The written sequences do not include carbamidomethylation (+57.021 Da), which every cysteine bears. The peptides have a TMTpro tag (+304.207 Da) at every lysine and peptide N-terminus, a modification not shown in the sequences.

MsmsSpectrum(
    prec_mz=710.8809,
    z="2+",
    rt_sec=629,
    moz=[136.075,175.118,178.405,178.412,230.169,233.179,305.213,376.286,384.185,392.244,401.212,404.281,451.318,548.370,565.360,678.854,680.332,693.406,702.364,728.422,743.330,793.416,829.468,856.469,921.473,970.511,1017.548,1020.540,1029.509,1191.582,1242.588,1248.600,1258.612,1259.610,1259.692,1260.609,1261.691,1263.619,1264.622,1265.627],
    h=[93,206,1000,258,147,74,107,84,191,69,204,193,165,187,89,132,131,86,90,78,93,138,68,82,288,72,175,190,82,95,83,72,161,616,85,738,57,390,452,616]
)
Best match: SQCLQVPER, 0.99
Formula: C53[13C]7H102N16[15N]2O19S
Backbone bonds with an ion: 6 of 8
Organism: Homo sapiens
Order taken from the database: Q2-C3, P7-E8
Fragment assignments: y1 (175.118), tag ion (305.213), y3-NH3 (384.185), b1 (392.244), y3 (401.212), b3 (680.332), p-NH3++ (702.364), b4 (793.416), b5 (921.473), b6 (1020.540), y8 (1029.509)

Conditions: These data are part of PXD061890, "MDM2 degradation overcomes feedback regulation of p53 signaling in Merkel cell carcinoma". Taxonomy: Homo sapiens. The protease used was trypsin. Recorded with HCD fragmentation (instrument: Orbitrap Fusion Lumos).